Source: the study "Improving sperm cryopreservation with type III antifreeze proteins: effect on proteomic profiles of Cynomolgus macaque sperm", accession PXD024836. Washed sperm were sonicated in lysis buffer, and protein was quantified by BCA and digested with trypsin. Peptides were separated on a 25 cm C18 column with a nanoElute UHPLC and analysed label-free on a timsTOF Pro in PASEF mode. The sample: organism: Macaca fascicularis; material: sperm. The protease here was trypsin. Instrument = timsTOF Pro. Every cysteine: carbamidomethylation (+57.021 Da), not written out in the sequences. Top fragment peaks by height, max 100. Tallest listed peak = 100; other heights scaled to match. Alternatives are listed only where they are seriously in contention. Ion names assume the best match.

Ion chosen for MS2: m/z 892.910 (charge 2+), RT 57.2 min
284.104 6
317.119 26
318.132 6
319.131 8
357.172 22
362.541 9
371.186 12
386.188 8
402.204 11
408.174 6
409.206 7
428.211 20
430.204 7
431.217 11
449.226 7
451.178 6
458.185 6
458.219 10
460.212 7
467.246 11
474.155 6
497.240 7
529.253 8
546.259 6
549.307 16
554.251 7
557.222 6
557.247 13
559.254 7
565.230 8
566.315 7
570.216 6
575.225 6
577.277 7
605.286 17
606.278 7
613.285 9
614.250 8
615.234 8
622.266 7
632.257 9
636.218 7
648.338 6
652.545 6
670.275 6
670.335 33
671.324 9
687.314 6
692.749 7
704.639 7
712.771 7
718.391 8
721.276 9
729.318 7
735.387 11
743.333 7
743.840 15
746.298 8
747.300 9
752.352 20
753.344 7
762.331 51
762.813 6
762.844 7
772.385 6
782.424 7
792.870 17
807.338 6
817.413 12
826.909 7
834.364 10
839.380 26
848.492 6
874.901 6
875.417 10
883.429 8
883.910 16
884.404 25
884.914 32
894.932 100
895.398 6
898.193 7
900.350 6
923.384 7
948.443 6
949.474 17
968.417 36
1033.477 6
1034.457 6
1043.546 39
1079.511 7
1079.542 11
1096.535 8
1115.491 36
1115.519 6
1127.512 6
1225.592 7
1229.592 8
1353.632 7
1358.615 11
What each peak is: y6 (605.286), y7 (752.352), y8 (839.380), y9 (968.417), y10 (1115.491), y13++ (743.333), y14++ (792.870), b4 (428.211), b5 (557.247), b6 (670.335), b7 (817.413), b9 (1033.477), y11-NH3++ (606.278), a5 (529.253), precursor-H2O++ (883.910), precursor-NH3++ (884.404), int(EVQ) (357.172), int(ESFS) (451.178)
Peptide: AEVQELFESFSADGQK, almost certain
Mods: none
Calculated monoisotopic mass: 1783.8265 Da
Matched intensity: 28%
Cleavages seen: 9 of 15
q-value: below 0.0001
Neutral mass: 1783.805 Da
Order taken from the database: A1-E2, S11-K16